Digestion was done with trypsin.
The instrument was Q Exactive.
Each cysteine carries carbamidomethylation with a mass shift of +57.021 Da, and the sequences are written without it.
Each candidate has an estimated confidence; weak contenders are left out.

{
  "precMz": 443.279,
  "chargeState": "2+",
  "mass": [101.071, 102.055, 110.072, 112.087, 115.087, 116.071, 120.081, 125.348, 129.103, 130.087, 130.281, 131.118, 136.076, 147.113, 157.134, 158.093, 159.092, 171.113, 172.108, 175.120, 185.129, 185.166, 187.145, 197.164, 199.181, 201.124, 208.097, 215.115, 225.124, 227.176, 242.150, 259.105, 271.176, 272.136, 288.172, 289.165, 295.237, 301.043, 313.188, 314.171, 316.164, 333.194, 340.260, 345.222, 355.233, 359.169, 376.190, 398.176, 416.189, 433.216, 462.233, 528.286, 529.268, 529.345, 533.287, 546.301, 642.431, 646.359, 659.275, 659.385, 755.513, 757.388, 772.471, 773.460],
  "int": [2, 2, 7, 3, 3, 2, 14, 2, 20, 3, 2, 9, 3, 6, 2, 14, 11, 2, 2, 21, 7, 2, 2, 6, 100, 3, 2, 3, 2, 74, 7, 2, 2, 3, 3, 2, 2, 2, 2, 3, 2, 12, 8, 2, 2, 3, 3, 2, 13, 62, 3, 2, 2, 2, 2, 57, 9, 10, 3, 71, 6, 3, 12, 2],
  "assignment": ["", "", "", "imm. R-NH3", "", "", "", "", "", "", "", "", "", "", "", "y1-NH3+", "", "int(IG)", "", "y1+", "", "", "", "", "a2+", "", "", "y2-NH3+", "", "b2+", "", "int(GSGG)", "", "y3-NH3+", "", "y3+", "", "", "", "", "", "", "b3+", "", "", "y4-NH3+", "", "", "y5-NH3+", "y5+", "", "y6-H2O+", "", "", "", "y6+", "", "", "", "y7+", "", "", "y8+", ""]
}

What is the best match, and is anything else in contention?
ILLIGSGGR (firm, 99%)

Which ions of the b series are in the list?
b2 and b3.

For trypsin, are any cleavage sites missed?
Missed cleavages: none.